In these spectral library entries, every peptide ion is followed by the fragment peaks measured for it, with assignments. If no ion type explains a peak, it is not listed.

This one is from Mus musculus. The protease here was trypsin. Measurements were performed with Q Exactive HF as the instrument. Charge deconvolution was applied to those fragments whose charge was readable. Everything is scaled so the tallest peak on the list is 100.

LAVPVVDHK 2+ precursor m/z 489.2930
147.113 [6] (y1)
157.133 [18] (a2)
169.133 [8] (int VP-CO)
185.128 [46] (b2)
197.128 [5] (int VP)
253.093 [3] (int DH)
266.161 [6] (y2-H2O)
284.172 [18] (y2)
284.195 [4] (b3)
397.232 [2] (y7^2)
399.198 [4] (y3)
411.223 [6] (int PVVD)
480.256 [2] (y4-H2O)
498.267 [8] (y4)
548.282 [8] (int PVVDH)
597.337 [5] (y5)
676.377 [17] (y6-H2O)
694.388 [100] (y6)
793.457 [3] (y7)
Confidence in the match: 99%

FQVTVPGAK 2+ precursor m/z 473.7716
147.113 [12] (y1)
155.082 [3] (int PG)
200.139 [3] (y2-H2O)
201.123 [16] (y2-NH3)
226.119 [7] (int PGA)
259.108 [9] (b2-NH3)
275.171 [2] (y3)
276.134 [41] (b2)
354.214 [3] (y4-H2O)
372.224 [100] (y4)
471.292 [2] (y5)
572.341 [19] (y6)
654.364 [2] (b6-H2O)
671.409 [49] (y7)
781.456 [10] (y8-H2O)
782.445 [11] (y8-NH3)
Confidence in the match: 99%